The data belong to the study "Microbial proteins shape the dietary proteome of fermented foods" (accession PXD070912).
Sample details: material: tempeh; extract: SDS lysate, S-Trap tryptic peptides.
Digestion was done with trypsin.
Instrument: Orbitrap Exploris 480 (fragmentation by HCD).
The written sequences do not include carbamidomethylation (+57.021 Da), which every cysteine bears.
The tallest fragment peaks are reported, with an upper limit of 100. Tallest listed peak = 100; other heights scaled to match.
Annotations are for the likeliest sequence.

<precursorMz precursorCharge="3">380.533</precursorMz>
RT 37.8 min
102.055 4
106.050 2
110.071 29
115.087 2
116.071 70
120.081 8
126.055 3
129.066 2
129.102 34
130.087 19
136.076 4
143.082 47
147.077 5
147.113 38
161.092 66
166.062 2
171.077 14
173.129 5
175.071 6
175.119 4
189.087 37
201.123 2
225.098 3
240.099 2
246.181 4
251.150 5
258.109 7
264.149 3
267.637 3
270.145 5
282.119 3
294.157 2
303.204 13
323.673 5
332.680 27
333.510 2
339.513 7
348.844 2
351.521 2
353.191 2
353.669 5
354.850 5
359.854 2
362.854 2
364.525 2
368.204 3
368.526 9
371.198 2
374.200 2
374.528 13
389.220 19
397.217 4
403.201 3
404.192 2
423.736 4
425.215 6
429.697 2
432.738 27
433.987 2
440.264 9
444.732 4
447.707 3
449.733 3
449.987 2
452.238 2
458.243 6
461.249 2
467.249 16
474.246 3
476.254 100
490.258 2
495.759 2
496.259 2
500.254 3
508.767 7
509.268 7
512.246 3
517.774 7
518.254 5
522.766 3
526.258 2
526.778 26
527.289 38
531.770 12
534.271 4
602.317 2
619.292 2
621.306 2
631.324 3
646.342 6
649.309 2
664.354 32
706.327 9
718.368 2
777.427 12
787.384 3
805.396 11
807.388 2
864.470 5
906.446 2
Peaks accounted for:
ion	m/z
y1 +K	147.113
y2 +V	246.181
y3 +G	303.204
y4 +H	440.264
y5 +S	527.289
y5++	264.149
y6 +H	664.354
y6++	332.680
y7++ +L	389.220
y8 +S	864.470
y8++	432.738
y9++ +S	476.254
y10++ +T	526.778
y10+++	351.521
b2 +ST	189.087
b9++	447.707
y1-H2O	129.102
y1-NH3	130.087
y6-H2O	646.342
y6-H2O++	323.673
y8-H2O++	423.736
y9-H2O++	467.249
y10-H2O++	517.774
b2-H2O	171.077
b3-H2O	258.109
a2	161.092
prec-H2O+++	374.528
SS-CO internal	147.077
SL-CO internal	173.129
SS internal	175.071
SL internal	201.123
HS internal	225.098
LH internal	251.150
SHG internal	282.119
HGV internal	294.157
SSLH internal	425.215
immonium H	110.071
Leading candidate: STSSLHSHGVK
Probability: 99%
Mods: none
Matched intensity: 65%
Bonds covered: 10 of 10
Measured neutral mass: 1138.577 Da
Cleavage: one end was not made by the enzyme